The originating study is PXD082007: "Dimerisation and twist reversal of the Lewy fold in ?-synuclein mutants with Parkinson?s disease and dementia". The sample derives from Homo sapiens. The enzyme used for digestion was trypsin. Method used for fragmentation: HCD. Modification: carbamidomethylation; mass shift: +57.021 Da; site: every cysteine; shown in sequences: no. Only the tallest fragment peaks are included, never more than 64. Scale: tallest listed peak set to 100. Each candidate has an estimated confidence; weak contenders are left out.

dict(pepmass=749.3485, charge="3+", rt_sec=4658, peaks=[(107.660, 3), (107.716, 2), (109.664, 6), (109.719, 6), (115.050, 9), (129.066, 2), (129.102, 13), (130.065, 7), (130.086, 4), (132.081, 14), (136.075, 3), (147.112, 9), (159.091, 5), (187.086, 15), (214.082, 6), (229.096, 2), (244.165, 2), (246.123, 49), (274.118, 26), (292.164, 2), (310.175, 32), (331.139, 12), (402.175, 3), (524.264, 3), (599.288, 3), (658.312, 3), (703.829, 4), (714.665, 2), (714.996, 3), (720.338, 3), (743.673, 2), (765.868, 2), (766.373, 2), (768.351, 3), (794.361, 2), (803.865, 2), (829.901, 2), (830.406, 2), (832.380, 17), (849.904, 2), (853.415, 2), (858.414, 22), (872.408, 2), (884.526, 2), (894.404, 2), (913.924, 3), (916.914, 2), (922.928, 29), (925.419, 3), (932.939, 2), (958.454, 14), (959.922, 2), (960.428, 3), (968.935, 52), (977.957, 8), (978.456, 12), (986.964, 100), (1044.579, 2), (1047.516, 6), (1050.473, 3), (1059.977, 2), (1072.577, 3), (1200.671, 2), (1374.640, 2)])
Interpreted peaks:
- y1, 147.112
- y2, 310.175
- y8, 853.415
- y13, 1374.640
- y14^2, 765.868
- y15^2, 829.901
- y16^2, 858.414
- y17^2, 922.928
- y18^2, 958.454
- y19^2, 986.964
- y19^3, 658.312
- y20^3, 720.338
- b2, 274.118
- b3, 331.139
- b4, 402.175
- b16^2, 832.380
- b19^2, 968.935
- b20^2, 1050.473
- y1-18, 129.102
- y1-17, 130.086
- y2-18, 292.164
- y16-17^2, 849.904
- y17-18^2, 913.924
- y19-18^2, 977.957
- y19-17^2, 978.456
- b19-18^2, 959.922
- b19-17^2, 960.428
- a2, 246.123
- precursor-17^3, 743.673
- internal-GG, 115.050
- internal-GA, 129.066
- Imm-Y, 136.075
- Imm-W, 159.091
- y14^2 iso1, 766.373
- y15^2 iso1, 830.406
First choice: SWGAEGQRPGFGYGGRASDYK (prob. 0.99)
PTMs: none
Precursor mass error: -2.9 ppm
Matched intensity: 80%
Bonds covered: 12 of 20
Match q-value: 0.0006
Species: Homo sapiens
Residues whose order the peaks leave open: P9-Y13, G14-R16, A17-D19